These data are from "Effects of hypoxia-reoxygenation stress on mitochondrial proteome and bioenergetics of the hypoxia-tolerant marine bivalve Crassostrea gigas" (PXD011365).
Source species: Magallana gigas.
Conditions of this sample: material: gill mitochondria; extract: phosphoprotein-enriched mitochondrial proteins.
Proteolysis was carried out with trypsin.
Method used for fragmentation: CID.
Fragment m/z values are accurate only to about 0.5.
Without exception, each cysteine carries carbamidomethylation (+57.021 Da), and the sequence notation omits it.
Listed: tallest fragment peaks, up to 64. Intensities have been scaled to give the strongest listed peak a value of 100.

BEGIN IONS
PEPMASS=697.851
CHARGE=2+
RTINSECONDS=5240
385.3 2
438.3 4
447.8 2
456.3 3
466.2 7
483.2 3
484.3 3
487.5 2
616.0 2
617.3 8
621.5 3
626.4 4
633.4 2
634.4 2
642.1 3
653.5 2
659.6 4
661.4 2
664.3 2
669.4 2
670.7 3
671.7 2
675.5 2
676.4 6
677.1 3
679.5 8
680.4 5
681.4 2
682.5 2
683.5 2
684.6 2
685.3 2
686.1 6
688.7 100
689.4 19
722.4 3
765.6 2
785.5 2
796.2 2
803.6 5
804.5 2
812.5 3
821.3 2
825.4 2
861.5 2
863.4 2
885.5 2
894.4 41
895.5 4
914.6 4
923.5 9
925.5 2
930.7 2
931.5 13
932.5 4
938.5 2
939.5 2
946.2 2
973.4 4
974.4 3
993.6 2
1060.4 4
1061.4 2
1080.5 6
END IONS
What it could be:
#1 QWSVPYVETSAK, 90%
Modifications: none
Elemental formula: C64H95N15O20
Theoretical neutral mass: 1393.6878 Da
Share of listed intensity explained: 47%
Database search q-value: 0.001
Neutral mass: 1393.687 Da
Ion assignments: 634.4 [y(6)] | 894.4 [y(8)] | 993.6 [y(9)] | 1080.5 [y(10)] | 617.3 [y(6)-NH3] | 385.3 [b(3)-NH3] | 483.2 [b(4)-H2O] | 484.3 [b(4)-NH3] | 688.7 [precursor-H2O²⁺] | 895.5 [y(8) isotope]